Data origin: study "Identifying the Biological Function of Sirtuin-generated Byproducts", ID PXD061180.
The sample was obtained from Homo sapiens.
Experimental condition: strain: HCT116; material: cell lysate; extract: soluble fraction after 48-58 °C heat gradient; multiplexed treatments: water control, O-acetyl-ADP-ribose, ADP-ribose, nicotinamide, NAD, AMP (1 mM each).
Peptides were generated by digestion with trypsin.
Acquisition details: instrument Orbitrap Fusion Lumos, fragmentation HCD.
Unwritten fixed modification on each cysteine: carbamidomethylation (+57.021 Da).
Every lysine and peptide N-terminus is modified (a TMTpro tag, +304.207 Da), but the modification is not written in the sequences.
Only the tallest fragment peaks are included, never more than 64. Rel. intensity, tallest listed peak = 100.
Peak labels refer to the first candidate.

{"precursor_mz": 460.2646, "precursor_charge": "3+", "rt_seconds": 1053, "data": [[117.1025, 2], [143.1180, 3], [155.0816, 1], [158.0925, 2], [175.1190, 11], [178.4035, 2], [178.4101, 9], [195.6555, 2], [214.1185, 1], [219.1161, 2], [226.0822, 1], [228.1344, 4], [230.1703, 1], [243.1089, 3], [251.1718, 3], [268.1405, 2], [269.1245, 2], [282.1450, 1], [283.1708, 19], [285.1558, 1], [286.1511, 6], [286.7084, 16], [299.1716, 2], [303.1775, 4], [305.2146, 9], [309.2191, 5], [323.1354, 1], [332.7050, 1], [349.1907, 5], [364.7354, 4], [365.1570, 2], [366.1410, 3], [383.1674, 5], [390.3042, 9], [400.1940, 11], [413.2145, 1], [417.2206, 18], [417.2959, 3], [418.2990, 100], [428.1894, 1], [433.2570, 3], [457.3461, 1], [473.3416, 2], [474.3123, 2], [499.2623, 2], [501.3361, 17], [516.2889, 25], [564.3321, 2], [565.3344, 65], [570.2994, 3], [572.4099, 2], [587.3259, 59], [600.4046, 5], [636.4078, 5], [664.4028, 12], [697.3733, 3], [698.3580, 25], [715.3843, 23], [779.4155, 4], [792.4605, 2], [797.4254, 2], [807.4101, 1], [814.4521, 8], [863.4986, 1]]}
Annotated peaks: 418.2990 [b1], 565.3344 [b2], 587.3259 [y5], 516.2889 [y4], 698.3580 [y6-NH3], 715.3843 [y6], 417.2206 [y3], 501.3361 [b2-CH4SO], 664.4028 [b3], 400.1940 [y3-NH3], 175.1190 [y1], 390.3042 [a1], 305.2146 [tag ion], 814.4521 [y7], 286.1511 [y2-NH3], 636.4078 [a3], 600.4046 [b3-CH4SO], 303.1775 [y2], 228.1344 [VQ internal], 243.1089 [NQ internal], 570.2994 [y5-NH3], 792.4605 [b4], 797.4254 [y7-NH3], 158.0925 [y1-NH3], 499.2623 [y4-NH3], 299.1716 [VQA internal], 214.1185 [VN internal], 863.4986 [b5], 413.2145 [QAVN internal], 285.1558 [AVN internal]
Hits:
* LM[Oxidation]VQAVNQR (99%)
Formula: C52[13C]7H104N16[15N]2O17S
Calculated mass: 1377.7723 Da
Species: Homo sapiens
Order taken from the database: none